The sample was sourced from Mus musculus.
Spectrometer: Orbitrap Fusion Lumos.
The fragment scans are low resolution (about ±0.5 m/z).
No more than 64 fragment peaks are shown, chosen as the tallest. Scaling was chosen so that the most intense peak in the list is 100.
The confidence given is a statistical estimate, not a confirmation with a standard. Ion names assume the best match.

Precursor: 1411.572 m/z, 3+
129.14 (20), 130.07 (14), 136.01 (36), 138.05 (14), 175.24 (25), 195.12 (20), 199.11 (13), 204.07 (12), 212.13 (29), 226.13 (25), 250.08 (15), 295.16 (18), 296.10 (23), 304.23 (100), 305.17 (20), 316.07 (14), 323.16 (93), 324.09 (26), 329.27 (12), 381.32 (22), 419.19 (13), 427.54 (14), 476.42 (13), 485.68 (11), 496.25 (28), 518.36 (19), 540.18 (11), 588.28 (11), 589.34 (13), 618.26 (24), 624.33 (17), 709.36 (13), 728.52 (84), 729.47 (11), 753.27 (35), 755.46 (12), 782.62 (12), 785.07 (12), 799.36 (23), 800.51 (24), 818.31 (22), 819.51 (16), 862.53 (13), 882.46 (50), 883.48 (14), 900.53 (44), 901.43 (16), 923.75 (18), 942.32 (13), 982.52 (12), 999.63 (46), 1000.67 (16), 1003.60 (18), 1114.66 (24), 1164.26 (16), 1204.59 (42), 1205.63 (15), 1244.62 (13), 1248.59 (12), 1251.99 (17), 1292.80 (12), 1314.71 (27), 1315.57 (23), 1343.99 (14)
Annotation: no assignments
Potential peptides: unknown
Observed mass: 4231.694 Da